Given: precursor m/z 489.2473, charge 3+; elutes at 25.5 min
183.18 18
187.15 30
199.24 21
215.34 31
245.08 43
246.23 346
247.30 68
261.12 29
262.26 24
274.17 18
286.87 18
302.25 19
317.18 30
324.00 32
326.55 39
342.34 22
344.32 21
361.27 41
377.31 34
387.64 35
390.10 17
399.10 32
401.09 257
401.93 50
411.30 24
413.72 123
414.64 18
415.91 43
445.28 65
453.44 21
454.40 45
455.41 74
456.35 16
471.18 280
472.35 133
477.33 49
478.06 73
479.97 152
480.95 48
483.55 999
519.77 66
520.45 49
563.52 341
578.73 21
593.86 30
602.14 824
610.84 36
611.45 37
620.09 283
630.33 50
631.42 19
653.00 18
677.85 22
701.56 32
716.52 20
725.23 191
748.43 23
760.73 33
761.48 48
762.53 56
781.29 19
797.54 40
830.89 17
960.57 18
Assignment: QVLSEKEYQDAR
How sure: 99%
Modifications: none; Formula: C62H100N18O23; Calculated mass: 1464.7209 Da; Matched intensity: 59%; Cleavages seen: 7 of 11; Source protein: DNA-directed RNA polymerase subunit beta' (rpoC, A0A1M5ZRN0); Location: 170-181; Precursor neutral mass: 1464.720 Da; Stretches of unproven order: Q1-V2, E7-Q9, A11-R12
Explained peaks: 246.23 = y2, 361.27 = y3, 413.72 = y10 3+, 455.41 = y7 2+, 471.18 = y4-H2O, 483.55 = precursor-H2O 3+, 519.77 = y8 2+, 563.52 = y9 2+, 602.14 = b10-H2O 2+ or b10-NH3 2+, 620.09 = y10 2+, 781.29 = y6

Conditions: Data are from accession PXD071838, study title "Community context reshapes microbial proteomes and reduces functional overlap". Seven gut bacterial species were grown in YCFA medium with wheat straw fiber or fructose as single cultures, pairwise cultures and four-member consortia to test how community partners reshape each species' proteome. Cell pellets and culture supernatants were profiled by GeLC-MS/MS or fractionated shotgun proteomics. Pellets sonicated, supernatant proteins enriched with StrataClean beads; SDS-PAGE lanes cut and in-gel digested (pairwise pellets: S-Trap plus basic pH RP fractionation). C18 nanoLC 100 min gradient, CID on LTQ Orbitrap, Orbitrap Velos Pro or Orbitrap Elite. Peptides were produced with trypsin as the protease. The peptide ions were fragmented by CID. Fragment m/z values are accurate only to about 0.5.